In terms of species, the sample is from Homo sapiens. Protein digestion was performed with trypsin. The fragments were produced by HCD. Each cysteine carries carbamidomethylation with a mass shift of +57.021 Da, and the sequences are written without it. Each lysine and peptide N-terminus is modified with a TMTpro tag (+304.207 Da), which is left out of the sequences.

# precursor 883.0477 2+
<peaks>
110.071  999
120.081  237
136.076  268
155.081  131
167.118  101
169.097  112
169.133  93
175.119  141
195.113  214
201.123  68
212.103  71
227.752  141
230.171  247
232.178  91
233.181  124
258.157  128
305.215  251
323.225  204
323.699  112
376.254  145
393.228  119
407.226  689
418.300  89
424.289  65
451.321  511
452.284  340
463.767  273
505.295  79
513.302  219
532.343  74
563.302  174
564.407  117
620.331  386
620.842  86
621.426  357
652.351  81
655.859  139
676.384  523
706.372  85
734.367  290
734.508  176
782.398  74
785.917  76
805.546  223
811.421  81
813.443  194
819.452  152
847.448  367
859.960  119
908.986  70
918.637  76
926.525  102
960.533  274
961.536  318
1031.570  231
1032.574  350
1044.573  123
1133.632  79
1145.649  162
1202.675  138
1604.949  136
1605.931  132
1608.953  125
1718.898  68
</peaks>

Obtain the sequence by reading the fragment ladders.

The precursor at m/z 883.0477, charge 2+, has a neutral mass of 1764.081 Da.

Reading from the C-terminal end, the y series starts at water plus a proton (19.018):
y1 451.321: +432.303 = K(+304.21)
y2 564.407: +113.086 = L/I
y3 621.426: +57.019 = G
y4 734.508: +113.082 = L/I
y5 805.546: +71.038 = A
y6 918.637: +113.091 = L/I
Going from the last y ion to the whole peptide (MH+): 846.45 = residues not identified by this step

Stepping through the b ions from the N-terminus, beginning from a proton (1.007):
b1 376.254: +375.247 = A with the terminal +304.21
b2 505.295: +129.041 = E
b3 620.331: +115.036 = D
b4 734.367: +114.036 = N
b5 847.448: +113.081 = L/I
b6 960.533: +113.085 = L/I
b7 1031.570: +71.037 = A

Peptide match AEDNLLALGLK; calc. mass 1764.064 Da. The masses do not tell L from I, so that choice is not read from the ladders.

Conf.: 90%
Fragment ions: {"305.215": "whole tag", "376.254": "b1+", "451.321": "y1+", "505.295": "b2+", "564.407": "y2+", "620.331": "b3+", "621.426": "y3+", "706.372": "a4+", "734.367": "b4+", "734.508": "y4+", "805.546": "y5+", "819.452": "a5+", "847.448": "b5+", "918.637": "y6+", "960.533": "b6+", "961.536": "b6+ iso1", "1031.570": "b7+"}